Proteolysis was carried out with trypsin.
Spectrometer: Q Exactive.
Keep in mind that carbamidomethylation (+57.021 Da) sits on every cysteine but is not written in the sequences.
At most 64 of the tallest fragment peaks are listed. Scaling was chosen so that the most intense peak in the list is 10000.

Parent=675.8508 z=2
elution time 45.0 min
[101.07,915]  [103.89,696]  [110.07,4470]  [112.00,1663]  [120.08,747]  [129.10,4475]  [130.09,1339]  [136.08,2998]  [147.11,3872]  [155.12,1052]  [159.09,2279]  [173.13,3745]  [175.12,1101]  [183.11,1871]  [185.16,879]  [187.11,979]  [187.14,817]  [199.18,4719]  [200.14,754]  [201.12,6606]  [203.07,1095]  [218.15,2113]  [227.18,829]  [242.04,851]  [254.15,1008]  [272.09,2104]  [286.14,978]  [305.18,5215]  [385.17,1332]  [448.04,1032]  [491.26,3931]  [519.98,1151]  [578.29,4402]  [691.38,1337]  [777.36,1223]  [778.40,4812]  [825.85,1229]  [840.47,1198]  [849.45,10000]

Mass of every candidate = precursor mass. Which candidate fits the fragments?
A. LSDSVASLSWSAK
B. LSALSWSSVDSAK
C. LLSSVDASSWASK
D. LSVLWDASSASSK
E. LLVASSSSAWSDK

Result: A, LSDSVASLSWSAK.

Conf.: 99%
Fragment matches: 129.10 = y1-H2O; 130.09 = y1-NH3; 147.11 = y1; 159.09 = imm. W; 173.13 = a2; 183.11 = b2-H2O; 187.11 = internal SV; 200.14 = y2-H2O; 201.12 = b2; 203.07 = internal SD; 218.15 = y2; 305.18 = y3; 385.17 = b4-H2O; 491.26 = y4; 578.29 = y5; 691.38 = y6; 778.40 = y7; 849.45 = y8